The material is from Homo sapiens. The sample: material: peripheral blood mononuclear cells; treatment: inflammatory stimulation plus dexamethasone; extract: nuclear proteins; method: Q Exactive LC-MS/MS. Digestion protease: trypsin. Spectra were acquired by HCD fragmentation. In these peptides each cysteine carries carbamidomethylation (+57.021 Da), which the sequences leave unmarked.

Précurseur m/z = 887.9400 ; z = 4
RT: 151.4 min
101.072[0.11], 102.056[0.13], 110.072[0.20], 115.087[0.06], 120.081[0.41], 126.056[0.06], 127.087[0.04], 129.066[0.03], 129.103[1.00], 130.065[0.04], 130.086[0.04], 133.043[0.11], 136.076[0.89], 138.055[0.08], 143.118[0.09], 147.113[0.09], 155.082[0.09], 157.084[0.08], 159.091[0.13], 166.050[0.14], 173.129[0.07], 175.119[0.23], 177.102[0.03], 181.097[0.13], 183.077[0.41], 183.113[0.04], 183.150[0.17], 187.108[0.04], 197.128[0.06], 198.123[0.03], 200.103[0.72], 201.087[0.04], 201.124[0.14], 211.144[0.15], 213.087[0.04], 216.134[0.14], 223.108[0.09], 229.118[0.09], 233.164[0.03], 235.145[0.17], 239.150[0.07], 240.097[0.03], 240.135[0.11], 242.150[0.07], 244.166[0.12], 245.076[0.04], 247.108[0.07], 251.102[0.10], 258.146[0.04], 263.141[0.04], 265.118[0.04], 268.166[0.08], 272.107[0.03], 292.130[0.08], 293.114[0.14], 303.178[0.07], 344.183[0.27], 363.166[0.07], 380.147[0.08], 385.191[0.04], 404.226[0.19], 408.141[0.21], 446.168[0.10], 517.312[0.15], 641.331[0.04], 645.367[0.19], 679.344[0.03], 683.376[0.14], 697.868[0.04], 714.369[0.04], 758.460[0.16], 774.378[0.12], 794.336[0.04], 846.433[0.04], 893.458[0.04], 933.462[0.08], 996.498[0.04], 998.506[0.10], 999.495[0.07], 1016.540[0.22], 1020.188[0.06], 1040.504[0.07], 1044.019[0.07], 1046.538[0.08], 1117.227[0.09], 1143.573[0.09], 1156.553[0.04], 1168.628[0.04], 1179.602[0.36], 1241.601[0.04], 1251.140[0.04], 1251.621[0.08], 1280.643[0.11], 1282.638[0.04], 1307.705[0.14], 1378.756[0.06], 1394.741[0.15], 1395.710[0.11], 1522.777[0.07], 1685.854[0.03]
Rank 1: AQYEDIAQ[+0.9840]KSKAEAESLYQSKYEELQITAGR
P(correct): 75%
Close rivals: AQYEDIAQKSKAEAESLYQSKYEELQITAGR with an M+1 precursor [15%]; AQYEDIAQKSKAEAESLYQ[+0.9840]SKYEELQITAGR [5%]
Organism: Homo sapiens
Fragment matches for the leading candidate: 101.072 = Imm-Q | 102.056 = Imm-E | 136.076 = Imm-Y | 175.119 = y1 | 183.077 = b2-NH3 | 200.103 = b2 | 303.178 = y3 | 363.166 = b3 | 404.226 = y4 | 408.141 = int. YED | 517.312 = y5 | 645.367 = y6 | 697.868 = y12^2 | 758.460 = y7 | 1016.540 = y9 | 1117.227 = y29^3 | 1143.573 = y20^2 | 1179.602 = y10 | 1251.140 = y22^2 | 1307.705 = y11 | 1394.741 = y12 | 1522.777 = y13 | 1685.854 = y14